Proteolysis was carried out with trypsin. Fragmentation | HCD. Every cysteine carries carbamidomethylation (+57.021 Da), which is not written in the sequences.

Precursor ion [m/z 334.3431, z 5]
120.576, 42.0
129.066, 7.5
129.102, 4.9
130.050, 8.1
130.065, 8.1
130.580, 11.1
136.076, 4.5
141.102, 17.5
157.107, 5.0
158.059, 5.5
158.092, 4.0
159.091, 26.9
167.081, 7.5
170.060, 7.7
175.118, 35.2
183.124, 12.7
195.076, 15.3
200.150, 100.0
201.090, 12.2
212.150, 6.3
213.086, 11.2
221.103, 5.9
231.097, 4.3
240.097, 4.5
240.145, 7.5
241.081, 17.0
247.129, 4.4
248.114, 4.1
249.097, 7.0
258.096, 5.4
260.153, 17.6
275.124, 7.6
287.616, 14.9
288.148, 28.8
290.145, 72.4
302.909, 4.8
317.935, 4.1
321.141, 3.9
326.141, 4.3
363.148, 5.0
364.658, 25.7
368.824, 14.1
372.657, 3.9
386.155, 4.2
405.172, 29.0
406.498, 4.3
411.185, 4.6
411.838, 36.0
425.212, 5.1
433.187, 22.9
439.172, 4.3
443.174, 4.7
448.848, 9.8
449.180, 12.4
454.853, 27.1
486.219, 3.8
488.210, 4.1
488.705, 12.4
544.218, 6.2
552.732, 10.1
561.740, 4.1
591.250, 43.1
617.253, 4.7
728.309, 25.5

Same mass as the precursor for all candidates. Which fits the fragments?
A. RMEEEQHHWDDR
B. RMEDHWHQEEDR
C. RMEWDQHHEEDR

Candidate A. Matched b and y ions stand at 9 for A, 3 for B and 3 for C.

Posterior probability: 0.90
What each peak is: 175.12 = y1 | 290.15 = y2 | 405.17 = y3 | 591.25 = y4 | 728.31 = y5 | 364.66 = y5²⁺ | 433.19 = y6²⁺ | 561.74 = y8²⁺ | 288.15 = b2 | 157.11 = y1-H2O | 158.09 = y1-NH3 | 287.62 = y4-NH3²⁺ | 488.21 = y7-H2O²⁺ | 488.71 = y7-NH3²⁺ | 552.73 = y8-H2O²⁺ | 617.25 = y9-H2O²⁺ | 260.15 = a2 | 247.13 = int. HH-CO | 275.12 = int. HH | 439.17 = int. HWD | 159.09 = immonium W